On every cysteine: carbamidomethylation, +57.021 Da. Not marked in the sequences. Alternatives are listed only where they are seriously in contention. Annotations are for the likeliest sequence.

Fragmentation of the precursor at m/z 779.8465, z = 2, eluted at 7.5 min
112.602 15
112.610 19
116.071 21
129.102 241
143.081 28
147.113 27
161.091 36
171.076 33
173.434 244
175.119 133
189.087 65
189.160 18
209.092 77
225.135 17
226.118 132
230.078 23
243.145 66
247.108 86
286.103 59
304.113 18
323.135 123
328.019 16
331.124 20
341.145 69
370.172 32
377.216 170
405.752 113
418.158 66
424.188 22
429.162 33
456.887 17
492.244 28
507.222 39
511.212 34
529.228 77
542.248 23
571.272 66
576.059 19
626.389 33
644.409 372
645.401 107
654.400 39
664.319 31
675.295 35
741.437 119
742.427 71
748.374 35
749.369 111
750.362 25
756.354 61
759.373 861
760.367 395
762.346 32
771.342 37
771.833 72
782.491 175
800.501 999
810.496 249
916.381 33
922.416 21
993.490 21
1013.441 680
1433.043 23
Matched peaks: 175.12 y1+, 377.22 y3+, 492.24 y4+, 756.35 y6+, 916.38 y7+, 1013.44 y8+, 507.22 y8++, 571.27 y9++, 189.09 b2+, 304.11 b3+, 418.16 b4+, 370.17 y6-NH3++, 171.08 b2-H2O+, 286.10 b3-H2O+, 529.23 b5-NH3+, 161.09 a2+, 771.34 prec-NH3++, 331.12 internal TDN
Assignment: STDNKPCTYDTTR [secure]
Modifications: only the fixed ones
Error: +3.5 ppm
Matched intensity: 24%
Neutral mass: 1557.678 Da
Cleavage: one end was not made by the enzyme

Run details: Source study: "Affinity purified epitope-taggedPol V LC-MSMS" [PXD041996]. Biological source: Arabidopsis thaliana. Sample details: strain: T87 cell line; material: cultured cells; genotype: stably expressing 3xFLAG-10xHis-NRPE1 and GFP; extract: anti-FLAG affinity purified Pol V complex; medium: JPL3 medium. Proteolytic enzyme: trypsin. The instrument in this experiment was Q Exactive; ions were fragmented by HCD.